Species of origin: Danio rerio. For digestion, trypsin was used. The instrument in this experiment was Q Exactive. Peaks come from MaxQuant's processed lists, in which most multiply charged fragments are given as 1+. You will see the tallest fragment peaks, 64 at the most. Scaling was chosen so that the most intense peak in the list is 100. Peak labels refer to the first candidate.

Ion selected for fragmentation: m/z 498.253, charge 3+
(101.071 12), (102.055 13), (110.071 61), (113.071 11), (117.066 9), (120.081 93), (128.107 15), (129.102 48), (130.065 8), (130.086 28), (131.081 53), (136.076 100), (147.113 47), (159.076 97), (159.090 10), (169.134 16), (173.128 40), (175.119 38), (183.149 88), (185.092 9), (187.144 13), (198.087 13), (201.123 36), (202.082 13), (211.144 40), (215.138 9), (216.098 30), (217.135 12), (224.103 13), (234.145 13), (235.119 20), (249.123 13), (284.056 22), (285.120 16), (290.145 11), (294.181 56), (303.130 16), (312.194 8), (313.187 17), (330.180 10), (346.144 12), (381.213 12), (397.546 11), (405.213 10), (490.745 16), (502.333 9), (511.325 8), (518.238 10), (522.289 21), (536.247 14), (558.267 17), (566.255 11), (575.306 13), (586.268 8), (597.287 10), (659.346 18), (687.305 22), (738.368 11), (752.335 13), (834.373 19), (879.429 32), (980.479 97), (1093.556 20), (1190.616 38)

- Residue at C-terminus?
  K (lysine).

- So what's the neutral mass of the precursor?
  1491.737 Da = 3 × (m/z − 1.00728).

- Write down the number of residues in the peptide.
  It has 14 residues.

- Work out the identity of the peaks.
  147.113 (y1 +K) | 294.181 (y2 +F) | 522.289 (y4 +VE) | 659.346 (y5 +H) | 330.180 (y5^2) | 879.429 (y7 +GY) | 980.479 (y8 +T) | 490.745 (y8^2) | 1093.556 (y9 +I) | 1190.616 (y10 +P) | 159.076 (b2 +TG) | 216.098 (b3 +G) | 303.130 (b4 +S) | 129.102 (y1-H2O) | 130.086 (y1-NH3) | 405.213 (y3-H2O) | 198.087 (b3-H2O) | 285.120 (b4-H2O) | 131.081 (a2) | 183.149 (internal PI-CO) | 185.092 (internal SP) | 187.144 (internal IT-CO) | 202.082 (internal GGS) | 211.144 (internal PI) | 215.138 (internal IT) | 312.194 (internal PIT) | 102.055 (immonium E) | 110.071 (immonium H) | 120.081 (immonium F) | 136.076 (immonium Y)

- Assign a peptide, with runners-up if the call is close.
  TGGSPITGYHVEFK (near certain)

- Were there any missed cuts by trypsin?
  No missed sites.

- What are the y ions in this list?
  y1, y2, y4, y5, y7, y8, y9 and y10.